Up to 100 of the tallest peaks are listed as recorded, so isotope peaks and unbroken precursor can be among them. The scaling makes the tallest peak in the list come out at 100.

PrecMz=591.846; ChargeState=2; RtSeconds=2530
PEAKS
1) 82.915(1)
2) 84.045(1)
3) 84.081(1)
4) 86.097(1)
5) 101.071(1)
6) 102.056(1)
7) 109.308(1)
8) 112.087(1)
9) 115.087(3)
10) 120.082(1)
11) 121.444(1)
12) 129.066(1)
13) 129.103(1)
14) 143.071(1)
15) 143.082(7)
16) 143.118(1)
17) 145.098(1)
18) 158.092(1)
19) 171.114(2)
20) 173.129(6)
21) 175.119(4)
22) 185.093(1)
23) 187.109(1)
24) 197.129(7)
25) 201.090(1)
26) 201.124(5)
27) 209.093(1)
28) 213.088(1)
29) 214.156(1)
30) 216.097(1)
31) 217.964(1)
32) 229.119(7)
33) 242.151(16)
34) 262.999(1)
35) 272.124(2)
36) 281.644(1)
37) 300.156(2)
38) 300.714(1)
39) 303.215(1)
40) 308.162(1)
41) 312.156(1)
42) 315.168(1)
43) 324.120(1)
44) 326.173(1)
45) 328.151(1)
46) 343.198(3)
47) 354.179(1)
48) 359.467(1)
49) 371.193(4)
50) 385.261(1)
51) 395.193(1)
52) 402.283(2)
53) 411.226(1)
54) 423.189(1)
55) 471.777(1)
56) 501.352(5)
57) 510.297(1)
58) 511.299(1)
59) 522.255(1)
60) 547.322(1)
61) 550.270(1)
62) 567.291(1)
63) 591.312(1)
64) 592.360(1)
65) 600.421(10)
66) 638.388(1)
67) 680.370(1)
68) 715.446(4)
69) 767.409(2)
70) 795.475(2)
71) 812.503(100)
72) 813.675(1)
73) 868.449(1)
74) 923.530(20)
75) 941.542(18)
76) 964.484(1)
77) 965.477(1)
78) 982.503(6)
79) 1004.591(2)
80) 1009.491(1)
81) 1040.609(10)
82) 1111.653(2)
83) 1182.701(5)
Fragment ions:
| m/z | ion |
|---|---|
| 175.119 | y1 +R |
| 303.215 | y2 +K |
| 402.283 | y3 +V |
| 501.352 | y4 +V |
| 600.421 | y5 +V |
| 300.714 | y5^2 |
| 715.446 | y6 +D |
| 812.503 | y7 +P |
| 941.542 | y8 +E |
| 1040.609 | y9 +V |
| 1111.653 | y10 +A |
| 143.082 | b2 +AA |
| 242.151 | b3 +V |
| 371.193 | b4 +E |
| 158.092 | y1-NH3 |
| 385.261 | y3-NH3 |
| 795.475 | y7-NH3 |
| 923.530 | y8-H2O |
| 547.322 | y10-H2O^2 |
| 115.087 | a2 |
| 214.156 | a3 |
| 343.198 | a4 |
| 143.118 | int AV-CO |
| 171.114 | int AV |
| 185.093 | int PD-CO |
| 201.124 | int VE-CO |
| 213.088 | int PD |
| 229.119 | int VE |
| 300.156 | int AVE |
| 308.162 | int VEP-H2O |
| 312.156 | int PDV |
| 326.173 | int VEP |
| 411.226 | int PDVV |
| 510.297 | int PDVVV |
| 638.388 | int PDVVVK |
| 84.045 | E-H2O immonium |
| 84.081 | K-NH3 immonium |
| 102.056 | E immonium |
| 112.087 | R-NH3 immonium |
| 511.299 | int PDVVV 13C |
Candidates:
* AAVEPDVVVKR (0.99)
Elemental formula: C52H91N15O16
Calculated monoisotopic mass: 1181.6768 Da
Intensity explained: 84%
Cleavages seen: 10 of 10
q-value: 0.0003
From protein: Selenoprotein S (SELENOS, Q9BQE4)
Location: 68-78
Neutral mass: 1181.677 Da

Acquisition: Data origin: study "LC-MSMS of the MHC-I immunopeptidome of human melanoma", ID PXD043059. Origin (species): Homo sapiens. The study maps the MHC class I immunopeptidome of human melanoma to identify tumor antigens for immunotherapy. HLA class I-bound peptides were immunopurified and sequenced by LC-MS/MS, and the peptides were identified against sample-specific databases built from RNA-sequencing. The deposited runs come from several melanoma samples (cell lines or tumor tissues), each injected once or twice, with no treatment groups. Experimental condition: extract: MHC class I immunoprecipitated peptides. The experiment did not involve protease digestion of the sample. The experiment used orbitrap as its mass spectrometer.